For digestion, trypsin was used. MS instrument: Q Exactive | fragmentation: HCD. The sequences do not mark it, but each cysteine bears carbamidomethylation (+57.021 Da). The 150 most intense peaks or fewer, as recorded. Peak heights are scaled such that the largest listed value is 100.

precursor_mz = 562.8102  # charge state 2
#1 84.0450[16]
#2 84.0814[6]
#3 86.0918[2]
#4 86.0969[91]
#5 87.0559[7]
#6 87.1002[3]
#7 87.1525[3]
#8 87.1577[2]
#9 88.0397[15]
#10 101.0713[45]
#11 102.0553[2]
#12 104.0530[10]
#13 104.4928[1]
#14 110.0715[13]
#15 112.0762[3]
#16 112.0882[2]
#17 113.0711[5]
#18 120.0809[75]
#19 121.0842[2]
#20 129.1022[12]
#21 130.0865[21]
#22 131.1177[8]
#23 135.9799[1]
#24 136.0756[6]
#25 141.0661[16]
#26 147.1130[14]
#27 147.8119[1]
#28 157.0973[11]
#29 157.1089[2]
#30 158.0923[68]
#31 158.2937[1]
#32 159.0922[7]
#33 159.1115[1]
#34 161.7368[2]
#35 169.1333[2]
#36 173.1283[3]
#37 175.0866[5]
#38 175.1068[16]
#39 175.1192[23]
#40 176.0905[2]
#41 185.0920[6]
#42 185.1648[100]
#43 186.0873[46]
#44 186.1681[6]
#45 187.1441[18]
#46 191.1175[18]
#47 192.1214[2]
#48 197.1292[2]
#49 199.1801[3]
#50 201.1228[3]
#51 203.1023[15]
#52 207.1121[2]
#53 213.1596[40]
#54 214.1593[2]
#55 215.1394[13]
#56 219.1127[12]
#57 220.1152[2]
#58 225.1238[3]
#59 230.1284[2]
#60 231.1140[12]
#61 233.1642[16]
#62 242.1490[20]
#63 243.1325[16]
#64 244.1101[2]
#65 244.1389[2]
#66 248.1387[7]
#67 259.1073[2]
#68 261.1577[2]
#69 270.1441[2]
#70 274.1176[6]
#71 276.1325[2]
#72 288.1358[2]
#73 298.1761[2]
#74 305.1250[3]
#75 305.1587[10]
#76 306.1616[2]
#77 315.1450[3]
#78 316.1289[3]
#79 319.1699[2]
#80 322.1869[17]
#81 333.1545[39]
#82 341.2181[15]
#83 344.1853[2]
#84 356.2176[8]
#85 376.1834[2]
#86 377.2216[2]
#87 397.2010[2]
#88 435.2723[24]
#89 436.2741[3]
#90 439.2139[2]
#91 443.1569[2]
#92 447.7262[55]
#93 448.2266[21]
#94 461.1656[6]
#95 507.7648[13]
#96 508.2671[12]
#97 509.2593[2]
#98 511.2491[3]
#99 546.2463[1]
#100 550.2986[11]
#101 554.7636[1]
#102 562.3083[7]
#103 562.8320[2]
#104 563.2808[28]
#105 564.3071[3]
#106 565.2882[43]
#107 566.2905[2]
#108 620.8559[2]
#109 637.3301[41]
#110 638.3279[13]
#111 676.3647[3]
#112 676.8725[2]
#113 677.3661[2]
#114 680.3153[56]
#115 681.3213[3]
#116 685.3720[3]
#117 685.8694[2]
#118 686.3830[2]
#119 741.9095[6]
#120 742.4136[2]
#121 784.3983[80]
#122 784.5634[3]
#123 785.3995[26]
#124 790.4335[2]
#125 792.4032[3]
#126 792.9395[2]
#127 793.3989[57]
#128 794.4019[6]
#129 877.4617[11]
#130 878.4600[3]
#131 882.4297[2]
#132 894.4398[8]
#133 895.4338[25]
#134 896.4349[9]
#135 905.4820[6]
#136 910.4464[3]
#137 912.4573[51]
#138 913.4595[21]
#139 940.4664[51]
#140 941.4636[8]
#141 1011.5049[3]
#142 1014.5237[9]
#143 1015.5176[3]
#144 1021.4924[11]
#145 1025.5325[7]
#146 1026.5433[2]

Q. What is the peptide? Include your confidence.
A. VLQFSDLFR
Match confidence: 99%

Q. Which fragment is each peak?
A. [(175.1192, "y1"), (322.1869, "y2"), (435.2723, "y3"), (550.2986, "y4"), (637.3301, "y5"), (319.1699, "y5++"), (784.3983, "y6"), (912.4573, "y7"), (1025.5325, "y8"), (213.1596, "b2"), (341.2181, "b3"), (157.1089, "y1-H2O"), (158.0923, "y1-NH3"), (305.1587, "y2-NH3"), (894.4398, "y7-H2O"), (895.4338, "y7-NH3"), (447.7262, "y7-H2O++"), (185.1648, "a2"), (233.1642, "internal LF-CO"), (242.1490, "internal LQ"), (248.1387, "internal QF-CO"), (261.1577, "internal LF"), (276.1325, "internal QF"), (376.1834, "internal DLF"), (84.0450, "Q-NH3 immonium"), (86.0969, "L/I immonium"), (88.0397, "D immonium"), (101.0713, "Q immonium"), (112.0882, "R-NH3 immonium"), (120.0809, "F immonium"), (87.1002, "L/I immonium iso1"), (121.0842, "F immonium iso1"), (186.1681, "a2 iso1"), (306.1616, "y2-NH3 iso1"), (436.2741, "y3 iso1"), (448.2266, "y7-H2O++ iso1"), (638.3279, "y5 iso1"), (785.3995, "y6 iso1"), (896.4349, "y7-NH3 iso1"), (913.4595, "y7 iso1"), (1026.5433, "y8 iso1")]
Another precursor seems to contribute: NAFLDGWFR, charge 2, m/z 563.28; its peaks: b2 186.0873, b3 333.1545, y3 508.2671, y4 565.2882, y5 680.3153, y6 793.3989, y7 940.4664, y8 1011.5049